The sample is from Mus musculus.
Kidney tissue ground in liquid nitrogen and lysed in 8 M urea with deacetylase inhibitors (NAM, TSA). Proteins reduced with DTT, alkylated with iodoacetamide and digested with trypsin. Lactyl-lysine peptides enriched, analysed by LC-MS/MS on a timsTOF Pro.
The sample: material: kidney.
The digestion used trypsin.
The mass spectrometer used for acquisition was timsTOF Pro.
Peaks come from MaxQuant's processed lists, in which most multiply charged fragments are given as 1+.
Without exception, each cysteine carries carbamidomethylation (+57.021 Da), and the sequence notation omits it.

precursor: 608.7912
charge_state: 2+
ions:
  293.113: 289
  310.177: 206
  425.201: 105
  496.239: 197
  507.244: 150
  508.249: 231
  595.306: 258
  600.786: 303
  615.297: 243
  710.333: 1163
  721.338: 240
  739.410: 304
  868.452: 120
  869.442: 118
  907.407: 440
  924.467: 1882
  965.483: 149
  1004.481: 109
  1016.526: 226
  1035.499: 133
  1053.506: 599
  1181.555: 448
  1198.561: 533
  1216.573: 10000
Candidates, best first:
1. YEK[hydroxyisobutyryl]DVADYK: 90%
Modified residues: hydroxyisobutyrylation on K3; Calculated mass: 1215.5659 Da; Share of listed intensity explained: 85%; Backbone bonds with an ion: 7 of 8; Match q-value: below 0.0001; Organism: Mus musculus; Neutral mass: 1215.568 Da
Fragment assignments:
293.113,b2
310.177,y2
425.201,y3
496.239,y4
507.244,b3
595.306,y5
710.333,y6
721.338,b5
907.407,b7
924.467,y7
1035.499,y8-H2O
1053.506,y8
1216.573,prec